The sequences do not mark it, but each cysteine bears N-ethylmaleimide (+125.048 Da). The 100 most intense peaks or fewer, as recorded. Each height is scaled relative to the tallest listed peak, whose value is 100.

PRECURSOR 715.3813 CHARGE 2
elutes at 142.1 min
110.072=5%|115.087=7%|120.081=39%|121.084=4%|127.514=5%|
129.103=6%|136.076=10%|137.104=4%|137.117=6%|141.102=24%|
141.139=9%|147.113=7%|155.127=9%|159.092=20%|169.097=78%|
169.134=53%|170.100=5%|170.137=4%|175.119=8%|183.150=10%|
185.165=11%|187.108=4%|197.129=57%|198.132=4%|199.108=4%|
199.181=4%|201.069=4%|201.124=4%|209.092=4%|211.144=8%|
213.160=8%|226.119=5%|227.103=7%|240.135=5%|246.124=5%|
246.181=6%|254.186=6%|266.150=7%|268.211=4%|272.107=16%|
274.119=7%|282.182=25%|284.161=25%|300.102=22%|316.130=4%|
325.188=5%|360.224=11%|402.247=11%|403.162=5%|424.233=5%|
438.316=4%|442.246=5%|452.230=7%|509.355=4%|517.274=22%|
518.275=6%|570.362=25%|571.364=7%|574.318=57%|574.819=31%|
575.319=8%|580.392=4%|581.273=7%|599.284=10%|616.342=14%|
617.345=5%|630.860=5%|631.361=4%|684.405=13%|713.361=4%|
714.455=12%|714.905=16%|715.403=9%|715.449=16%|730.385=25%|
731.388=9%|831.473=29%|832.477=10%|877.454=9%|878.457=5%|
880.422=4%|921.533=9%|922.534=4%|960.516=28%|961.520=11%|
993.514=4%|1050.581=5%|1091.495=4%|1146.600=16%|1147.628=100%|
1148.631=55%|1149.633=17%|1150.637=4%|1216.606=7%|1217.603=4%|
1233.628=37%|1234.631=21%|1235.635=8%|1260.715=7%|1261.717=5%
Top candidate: [+26.0157]-VASWEFNPLNVK, 75%
Annotation: immonium F 120.081, immonium F 13C 121.084, y1-H2O 129.103, y1 147.113, immonium W 159.092, a2 169.134, a2 13C 170.137, b2 197.129, b2 13C 198.132, y2 246.181, b3-H2O 266.150, b3 284.161, internal NPL 325.188, y3 360.224, internal SWE 403.162, b4-H2O 452.230, y5 570.362, y5 13C 571.364, b5-H2O 581.273, b5 599.284, y6 684.405, y7 831.473, y7 13C 832.477, y8 960.516, y8 13C 961.520, y9 1146.600, y10-NH3 1216.606, y10-NH3 13C 1217.603, y10 1233.628, y10 13C 1234.631, y10 13C2 1235.635

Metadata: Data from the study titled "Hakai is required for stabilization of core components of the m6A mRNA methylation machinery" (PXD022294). Organism: Drosophila melanogaster. The sample: strain: S2R+; material: cells; silac mix: Hakai knockdown (heavy) vs lacZ control knockdown (light), forward. enzyme=trypsin. Fragmentation: HCD; instrument: Q Exactive Plus.